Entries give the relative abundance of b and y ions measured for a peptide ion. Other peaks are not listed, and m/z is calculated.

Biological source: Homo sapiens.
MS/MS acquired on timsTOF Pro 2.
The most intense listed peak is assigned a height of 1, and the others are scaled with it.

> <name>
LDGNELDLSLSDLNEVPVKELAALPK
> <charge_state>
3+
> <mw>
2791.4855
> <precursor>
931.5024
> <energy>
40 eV
mass/charge,I,assignment
1635.93,0.140,y15
1385.68,0.302,b13
1282.69,0.593,y24²⁺
1275.17,0.628,b24²⁺
1197.16,0.250,y22²⁺
1164.74,0.471,y11
1157.57,0.366,b11
1132.64,0.668,y21²⁺
1076.10,0.913,y20²⁺
1070.54,0.308,b10
1065.67,0.465,y10
1018.59,0.640,y19²⁺
968.61,0.052,y9
962.04,1.000,y18²⁺
957.45,0.238,b9
918.53,0.948,y17²⁺
870.42,0.977,b8
869.55,0.331,y8
861.99,0.826,y16²⁺
818.47,0.459,y15²⁺
757.34,0.331,b7
741.45,0.337,y7
647.39,0.721,y12²⁺
642.31,0.756,b6
582.87,0.820,y11²⁺
533.34,0.768,y10²⁺
529.23,0.599,b5
428.29,0.384,y4
400.18,0.657,b4
357.25,0.384,y3
286.14,0.488,b3
244.17,0.762,y2
229.12,0.663,b2
//

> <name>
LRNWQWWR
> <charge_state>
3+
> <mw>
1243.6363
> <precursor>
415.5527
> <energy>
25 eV
mass/charge,I,assignment
884.45,0.121,b6
698.37,0.498,b5
675.34,0.292,y4
570.31,0.662,b4
566.28,0.394,y7²⁺
547.28,1.000,y3
384.24,0.354,b3
361.20,0.223,y2
//

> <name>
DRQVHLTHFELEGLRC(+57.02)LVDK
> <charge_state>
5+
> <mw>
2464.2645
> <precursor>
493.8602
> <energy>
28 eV
mass/charge,I,assignment
850.45,0.075,b7
790.42,0.391,y6
749.41,0.375,b6
739.89,0.344,y12²⁺
666.35,0.723,y11²⁺
636.32,0.427,b5
634.32,0.435,y5
632.32,1.000,b10²⁺
567.79,0.447,b9²⁺
499.26,0.613,b4
494.26,0.332,b8²⁺
480.77,0.458,y8²⁺
375.21,0.783,b6²⁺
262.14,0.206,y2
//

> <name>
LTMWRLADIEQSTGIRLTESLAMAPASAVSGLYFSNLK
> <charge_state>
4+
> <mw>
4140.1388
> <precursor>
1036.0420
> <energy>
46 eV
mass/charge,I,assignment
1453.77,0.076,y14
1444.73,0.229,b12
1357.69,0.458,b11
1356.72,0.215,y13
1344.70,0.590,b24²⁺
1309.18,0.729,b23²⁺
1243.66,0.375,b22²⁺
1208.14,0.535,b21²⁺
1198.65,0.542,y11
1127.61,0.382,y10
1108.08,0.590,b19²⁺
1028.54,0.736,y9
1028.52,0.597,y20²⁺
941.51,0.354,y8
884.49,0.632,y7
858.44,1.000,b15²⁺
828.43,0.194,y16²⁺
773.39,0.743,b13²⁺
771.40,0.125,y6
727.39,0.750,y14²⁺
679.35,0.708,b11²⁺
643.34,0.438,y12²⁺
608.34,0.625,y5
461.27,0.611,y4
401.23,0.653,b6²⁺
//

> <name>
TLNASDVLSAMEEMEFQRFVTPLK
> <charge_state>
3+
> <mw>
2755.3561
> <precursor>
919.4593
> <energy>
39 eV
mass/charge,I,assignment
1271.62,0.845,y22²⁺
1214.60,0.675,y21²⁺
1179.08,0.927,y20²⁺
1135.56,0.869,y19²⁺
1078.05,0.466,y18²⁺
1028.52,0.835,y17²⁺
972.50,0.947,b10
971.97,0.641,y16²⁺
928.46,0.796,y15²⁺
901.46,0.510,b9
892.94,0.505,y14²⁺
827.42,0.568,y13²⁺
814.43,0.272,b8
701.35,0.209,b7
602.28,1.000,b6
487.25,0.520,b5
458.30,0.257,y4
400.22,0.942,b4
357.25,0.456,y3
329.18,0.543,b3
215.14,0.136,b2
//

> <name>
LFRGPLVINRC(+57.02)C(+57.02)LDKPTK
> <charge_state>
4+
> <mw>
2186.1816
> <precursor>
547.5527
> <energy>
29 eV
mass/charge,I,assignment
857.95,0.356,b14²⁺
783.49,0.604,b7
752.39,1.000,y12²⁺
702.86,0.584,y11²⁺
701.42,0.658,y6
684.42,0.618,b6
646.32,0.939,y10²⁺
345.21,0.758,y3
248.16,0.429,y2
//

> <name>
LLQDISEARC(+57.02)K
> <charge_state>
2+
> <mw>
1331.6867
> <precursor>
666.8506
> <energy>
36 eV
mass/charge,I,assignment
1219.61,0.581,y10
1106.53,0.111,y9
978.47,0.735,y8
863.44,0.667,y7
750.36,0.889,y6
663.32,0.709,y5
583.34,1.000,b5
534.28,0.795,y4
470.26,0.761,b4
463.24,0.188,y3
307.14,0.641,y2
//

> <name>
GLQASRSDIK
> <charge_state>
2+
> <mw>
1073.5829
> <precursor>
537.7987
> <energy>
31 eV
mass/charge,I,assignment
928.48,0.107,b9
904.48,0.388,y8
815.40,1.000,b8
776.43,0.471,y7
705.39,0.599,y6
700.37,0.496,b7
613.34,0.273,b6
375.22,0.413,y3
299.17,0.314,b3
260.20,0.339,y2
//

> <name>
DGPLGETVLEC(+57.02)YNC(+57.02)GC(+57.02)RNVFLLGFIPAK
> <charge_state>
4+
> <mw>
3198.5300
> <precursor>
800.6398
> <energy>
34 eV
mass/charge,I,assignment
1171.53,0.635,b11
1171.50,0.683,b20²⁺
1159.55,1.000,y19²⁺
1097.97,0.730,b19²⁺
1095.03,0.675,y18²⁺
1048.44,0.524,b18²⁺
1015.01,0.294,y17²⁺
1005.61,0.206,y9
933.48,0.587,y16²⁺
882.46,0.619,b9
876.46,0.675,y15²⁺
858.54,0.540,y8
796.44,0.540,y14²⁺
769.37,0.516,b8
745.46,0.532,y7
632.38,0.905,y6
575.36,0.611,y5
569.26,0.389,b6
440.21,0.580,b5
315.20,0.333,y3
//

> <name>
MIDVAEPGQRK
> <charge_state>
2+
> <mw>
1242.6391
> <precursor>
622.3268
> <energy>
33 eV
mass/charge,I,assignment
999.52,0.698,y9
884.49,0.604,y8
785.43,0.783,y7
714.39,0.860,y6
585.35,1.000,y5
530.26,0.070,b5
360.16,0.706,b3
//

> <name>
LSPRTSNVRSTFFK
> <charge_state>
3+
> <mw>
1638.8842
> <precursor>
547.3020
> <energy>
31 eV
mass/charge,I,assignment
998.54,0.161,y8
855.47,0.123,b8
785.43,0.085,y6
763.91,0.123,y13²⁺
756.40,0.235,b7
747.40,0.448,b13²⁺
720.39,0.254,y12²⁺
673.86,1.000,b12²⁺
642.36,0.154,b6
600.33,0.377,b11²⁺
555.32,0.140,b5
549.80,0.240,b10²⁺
542.30,0.172,y4
506.29,0.094,b9²⁺
441.25,0.151,y3
294.18,0.175,y2
201.12,0.215,b2
//